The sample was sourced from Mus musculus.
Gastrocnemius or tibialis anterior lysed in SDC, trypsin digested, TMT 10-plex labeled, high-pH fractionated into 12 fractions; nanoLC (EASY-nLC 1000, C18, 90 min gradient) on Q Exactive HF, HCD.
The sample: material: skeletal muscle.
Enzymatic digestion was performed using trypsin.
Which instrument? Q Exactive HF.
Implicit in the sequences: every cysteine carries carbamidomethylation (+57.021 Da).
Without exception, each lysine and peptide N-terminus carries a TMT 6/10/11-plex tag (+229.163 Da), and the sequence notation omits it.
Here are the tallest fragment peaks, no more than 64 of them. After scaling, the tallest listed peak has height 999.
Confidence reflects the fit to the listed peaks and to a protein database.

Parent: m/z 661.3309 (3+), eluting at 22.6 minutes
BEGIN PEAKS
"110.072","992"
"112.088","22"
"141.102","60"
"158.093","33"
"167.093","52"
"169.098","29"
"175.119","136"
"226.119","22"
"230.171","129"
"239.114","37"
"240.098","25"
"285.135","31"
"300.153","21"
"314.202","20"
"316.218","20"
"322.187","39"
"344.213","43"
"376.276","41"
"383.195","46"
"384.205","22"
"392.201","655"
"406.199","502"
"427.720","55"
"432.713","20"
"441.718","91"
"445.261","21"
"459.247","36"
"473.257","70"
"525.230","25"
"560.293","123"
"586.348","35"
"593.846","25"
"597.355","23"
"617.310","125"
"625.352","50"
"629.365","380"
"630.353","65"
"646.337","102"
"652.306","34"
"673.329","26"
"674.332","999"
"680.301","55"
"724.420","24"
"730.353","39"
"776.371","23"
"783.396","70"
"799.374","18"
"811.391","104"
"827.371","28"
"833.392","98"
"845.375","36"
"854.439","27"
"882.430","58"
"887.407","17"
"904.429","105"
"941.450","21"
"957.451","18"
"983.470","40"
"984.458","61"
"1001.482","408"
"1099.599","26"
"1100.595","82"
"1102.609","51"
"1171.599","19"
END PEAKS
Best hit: NESGGHAVPAGSETHFR (99%)
Elemental formula: C81[13C]4H129N26[15N]O28 | Explained intensity: 70% | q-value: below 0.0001 | Species: Mus musculus | Precursor neutral mass: 1980.971 Da
Peak assignments: 175.119 y1, 322.187 y2, 459.247 y3, 776.371 y6, 833.392 y7, 904.429 y8, 1001.482 y9, 344.213 b1, 473.257 b2, 560.293 b3, 617.310 b4, 674.332 b5, 811.391 b6, 406.199 b6 2+, 882.430 b7, 441.718 b7 2+, 158.093 y1-NH3, 887.407 y8-NH3, 983.470 y9-H2O, 984.458 y9-NH3, 432.713 b7-H2O 2+, 316.218 a1, 445.261 a2, 646.337 a5, 783.396 a6, 854.439 a7, 141.102 internal-PA-CO, 169.098 internal-PA, 226.119 internal-PAG, 239.114 internal-TH, 285.135 internal-HF, 110.072 immonium H, 112.088 immonium R-NH3, 230.171 intact tag